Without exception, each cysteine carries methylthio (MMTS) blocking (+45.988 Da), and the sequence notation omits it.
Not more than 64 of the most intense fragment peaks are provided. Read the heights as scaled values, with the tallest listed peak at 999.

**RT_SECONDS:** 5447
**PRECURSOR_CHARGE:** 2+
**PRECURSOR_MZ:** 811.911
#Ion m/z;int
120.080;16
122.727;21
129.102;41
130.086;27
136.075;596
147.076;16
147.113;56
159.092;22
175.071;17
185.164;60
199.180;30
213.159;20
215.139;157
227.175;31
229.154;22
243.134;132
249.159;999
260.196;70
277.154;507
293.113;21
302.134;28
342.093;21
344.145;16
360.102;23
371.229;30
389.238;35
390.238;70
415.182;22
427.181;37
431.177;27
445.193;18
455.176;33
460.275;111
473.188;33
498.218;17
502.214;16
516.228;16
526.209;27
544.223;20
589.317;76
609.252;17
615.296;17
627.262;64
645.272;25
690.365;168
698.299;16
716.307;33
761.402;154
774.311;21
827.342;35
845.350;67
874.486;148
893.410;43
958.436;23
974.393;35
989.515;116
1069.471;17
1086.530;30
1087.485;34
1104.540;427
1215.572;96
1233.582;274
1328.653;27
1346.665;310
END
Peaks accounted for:
m/z 147.113: y1 +K
m/z 260.196: y2 +L
m/z 389.238: y3 +E
m/z 460.275: y4 +A
m/z 589.317: y5 +E
m/z 690.365: y6 +T
m/z 761.402: y7 +A
m/z 874.486: y8 +L
m/z 989.515: y9 +D
m/z 1104.540: y10 +N[Deamidated]
m/z 1233.582: y11 +E
m/z 1346.665: y12 +L
m/z 277.154: b2 +YI
m/z 390.238: b3 +L
m/z 129.102: y1-H2O
m/z 130.086: y1-NH3
m/z 371.229: y3-H2O
m/z 1086.530: y10-H2O
m/z 1215.572: y11-H2O
m/z 1328.653: y12-H2O
m/z 249.159: a2
m/z 199.180: int(IL-CO)
m/z 215.139: int(LE-CO)
m/z 227.175: int(IL)
m/z 243.134: int(LE)
m/z 302.134: int(ATE)
m/z 342.093: int(EN[Deamidated]D-H2O)
m/z 344.145: int(N[Deamidated]DL)
m/z 360.102: int(EN[Deamidated]D)
m/z 415.182: int(N[Deamidated]DLA)
m/z 431.177: int(TEAE)
m/z 473.188: int(LEN[Deamidated]D)
m/z 136.075: imm(Y)
Rank 1: YILEN[Deamidated]DLATEAELK (prob. 99%)
Modified residues: deamidation on N5 | Formula: C72H115N15O27 | Explained intensity: 85% | Source protein: Pyruvate dehydrogenase E1 component subunit alpha (AXG93_1052s1020, A0A176VU04) | Position in protein: 361-374 | Neutral mass: 1621.807 Da

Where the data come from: The sample material stems from Marchantia polymorpha. Proteolytic enzyme: trypsin. Instrument used: Orbitrap Exploris 480. Fragmentation used: HCD.